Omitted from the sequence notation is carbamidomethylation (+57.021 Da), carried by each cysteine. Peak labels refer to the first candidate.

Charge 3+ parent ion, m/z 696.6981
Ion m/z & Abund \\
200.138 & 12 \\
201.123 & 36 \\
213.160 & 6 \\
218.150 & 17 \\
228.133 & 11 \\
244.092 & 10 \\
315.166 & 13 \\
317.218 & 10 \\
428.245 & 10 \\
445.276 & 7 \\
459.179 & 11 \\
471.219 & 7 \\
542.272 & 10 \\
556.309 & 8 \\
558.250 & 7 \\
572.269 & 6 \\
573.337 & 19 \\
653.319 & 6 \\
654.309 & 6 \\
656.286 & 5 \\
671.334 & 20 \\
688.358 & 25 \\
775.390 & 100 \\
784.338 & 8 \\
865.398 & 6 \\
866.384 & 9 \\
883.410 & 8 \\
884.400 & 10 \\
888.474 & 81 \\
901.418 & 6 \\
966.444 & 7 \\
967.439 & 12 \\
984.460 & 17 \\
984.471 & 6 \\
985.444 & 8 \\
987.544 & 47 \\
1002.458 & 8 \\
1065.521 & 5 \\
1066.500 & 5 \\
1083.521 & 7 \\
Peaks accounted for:
200.138  y(2)-H2O
201.123  b(2)
213.160  internal VL
218.150  y(2)
228.133  internal NL
244.092  internal NE
315.166  b(3)
317.218  y(3)
428.245  b(4)
445.276  y(4)
459.179  internal SDQQ
471.219  internal NLNE
556.309  y(5)-NH3
573.337  y(5)
653.319  b(6)-H2O
654.309  b(6)-NH3
671.334  b(6)
688.358  y(6)
775.390  y(7)
883.410  b(8)-H2O
884.400  b(8)-NH3
888.474  y(8)
901.418  b(8)
984.460  b(9)-H2O
985.444  b(9)-NH3
987.544  y(9)
1002.458  b(9)
1083.521  b(10)-H2O
Candidate: TVNLNETETVVLSDQQVAK (99%)
Modified residues: none
Elemental formula: C88H150N24O34
Order taken from the database: T1-V2, N5-E6, T7-E8, A18-K19

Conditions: Species listed for the study: Synechococcus sp. and Picosynechococcus sp. PCC 7002. Recorded for this sample: strain: PCC 7002; material: cells; medium: A+ medium, 37 °C, continuous light; treatment: biotin-phenol 2.5 mM 30 min then H2O2 10 mM 1 min (APEX2 labelling); extract: streptavidin enrichment of biotinylated proteins, on-bead trypsin digest. Digest: trypsin. Measured on Q Exactive HF-X. Peaks come from MaxQuant's processed lists, in which most multiply charged fragments are given as 1+.